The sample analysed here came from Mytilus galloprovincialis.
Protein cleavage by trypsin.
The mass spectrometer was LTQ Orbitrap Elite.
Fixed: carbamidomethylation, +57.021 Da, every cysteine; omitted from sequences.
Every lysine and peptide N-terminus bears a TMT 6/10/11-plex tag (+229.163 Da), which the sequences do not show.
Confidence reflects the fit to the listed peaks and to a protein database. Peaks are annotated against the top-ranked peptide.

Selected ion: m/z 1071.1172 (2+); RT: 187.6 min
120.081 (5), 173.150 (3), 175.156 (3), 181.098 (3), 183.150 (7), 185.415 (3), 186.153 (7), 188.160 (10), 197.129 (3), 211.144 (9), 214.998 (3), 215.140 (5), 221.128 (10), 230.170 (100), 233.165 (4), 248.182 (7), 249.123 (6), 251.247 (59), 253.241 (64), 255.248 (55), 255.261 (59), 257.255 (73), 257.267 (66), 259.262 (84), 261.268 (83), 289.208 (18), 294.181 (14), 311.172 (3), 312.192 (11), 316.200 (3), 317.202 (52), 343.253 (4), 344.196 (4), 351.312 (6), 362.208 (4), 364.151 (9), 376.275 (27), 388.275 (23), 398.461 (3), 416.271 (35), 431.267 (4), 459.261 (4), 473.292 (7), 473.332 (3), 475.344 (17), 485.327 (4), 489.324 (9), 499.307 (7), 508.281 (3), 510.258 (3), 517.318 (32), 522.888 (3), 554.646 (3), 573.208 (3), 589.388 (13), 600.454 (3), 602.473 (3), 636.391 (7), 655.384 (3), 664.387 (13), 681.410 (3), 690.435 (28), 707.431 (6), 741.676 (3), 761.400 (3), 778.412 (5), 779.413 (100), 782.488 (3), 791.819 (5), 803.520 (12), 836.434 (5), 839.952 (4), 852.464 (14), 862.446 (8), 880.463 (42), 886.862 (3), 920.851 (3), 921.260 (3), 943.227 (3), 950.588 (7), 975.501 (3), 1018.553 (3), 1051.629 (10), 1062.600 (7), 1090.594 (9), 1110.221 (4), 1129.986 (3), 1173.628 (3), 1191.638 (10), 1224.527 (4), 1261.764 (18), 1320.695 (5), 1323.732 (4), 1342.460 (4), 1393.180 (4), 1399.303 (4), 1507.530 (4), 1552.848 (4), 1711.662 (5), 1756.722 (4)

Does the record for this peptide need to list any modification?
No, nothing to report.

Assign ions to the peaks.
{"y1": 376.28, "y2": 475.34, "y3": 589.39, "y4": 690.44, "y5": 803.52, "y6": 950.59, "y7": 1051.63, "y9": 1261.76, "b1": 317.20, "b2": 416.27, "b3": 517.32, "b4": 664.39, "b5": 779.41, "b6": 880.46, "b8": 1090.59, "b9": 1191.64, "b12": 1552.85, "b3-H2O": 499.31, "b5-H2O": 761.40, "b6-H2O": 862.45, "b9-H2O": 1173.63, "b10-H2O": 1320.70, "a1": 289.21, "a2": 388.28, "a3": 489.32, "a4": 636.39, "a6": 852.46, "precursor-NH3^2": 1062.60, "TPL-H2O internal": 294.18, "TPL internal": 312.19, "LTF-H2O internal": 344.20, "LTF internal": 362.21, "TFD internal": 364.15, "PLTF internal": 459.26, "Imm-F": 120.08, "whole tag": 230.17}

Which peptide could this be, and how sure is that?
SVTFDTPLTFLTNVK (99%)

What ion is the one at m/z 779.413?
Peak m/z 779.413 -> b5: the first 5 residues (SVTFD), charge 1+.

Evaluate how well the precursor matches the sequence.
Using the theoretical m/z of 1071.1166, one obtains an error of +0.6 ppm.

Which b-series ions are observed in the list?
b1, b2, b3, b4, b5, b6, b8, b9 and b12.